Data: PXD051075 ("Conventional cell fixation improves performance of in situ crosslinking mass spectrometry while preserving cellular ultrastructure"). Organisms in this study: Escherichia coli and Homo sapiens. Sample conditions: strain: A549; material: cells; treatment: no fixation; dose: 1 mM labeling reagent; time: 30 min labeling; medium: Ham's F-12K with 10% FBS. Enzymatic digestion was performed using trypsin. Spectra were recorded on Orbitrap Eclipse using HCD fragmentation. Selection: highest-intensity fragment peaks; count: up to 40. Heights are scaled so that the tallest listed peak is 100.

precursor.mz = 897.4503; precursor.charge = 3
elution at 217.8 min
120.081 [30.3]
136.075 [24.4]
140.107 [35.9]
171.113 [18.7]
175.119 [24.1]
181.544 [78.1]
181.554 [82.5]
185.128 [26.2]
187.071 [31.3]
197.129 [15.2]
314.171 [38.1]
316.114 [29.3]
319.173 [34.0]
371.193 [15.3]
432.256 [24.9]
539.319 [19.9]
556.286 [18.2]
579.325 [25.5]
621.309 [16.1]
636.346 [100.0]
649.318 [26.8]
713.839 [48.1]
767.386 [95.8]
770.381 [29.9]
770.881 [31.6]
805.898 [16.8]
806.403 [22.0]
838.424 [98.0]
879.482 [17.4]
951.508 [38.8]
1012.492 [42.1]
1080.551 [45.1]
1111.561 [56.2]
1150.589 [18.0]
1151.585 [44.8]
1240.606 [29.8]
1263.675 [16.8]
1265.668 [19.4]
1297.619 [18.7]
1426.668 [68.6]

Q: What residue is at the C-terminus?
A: R = arginine.

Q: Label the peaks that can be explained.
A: 636.346 [y6]; 838.424 [y8]; 767.386 [y7]; 1426.668 [b14]; 1111.561 [b11]; 1080.551 [y10]; 1151.585 [y11]; 1012.492 [b10]; 951.508 [y9]; 314.171 [internal ELA]; 319.173 [y3]; 187.071 [internal EG]; 120.081 [imm F]; 1240.606 [b12]; 316.114 [internal EGE]; 185.128 [internal LA]; 579.325 [y5]; 432.256 [y4]; 175.119 [y1]; 539.319 [b6]; 171.113 [internal LG]; 1297.619 [b13]; 371.193 [internal GELA]

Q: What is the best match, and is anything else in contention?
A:
- APGTVLSQEEVEGELAELAMGFLGSR [85%]
- PAGTVLSQEEVEGELAELAMGFLGSR [10%]

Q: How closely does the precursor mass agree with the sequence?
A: The expected m/z is 897.4496, making the error +0.8 ppm.

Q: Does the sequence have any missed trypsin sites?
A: None present.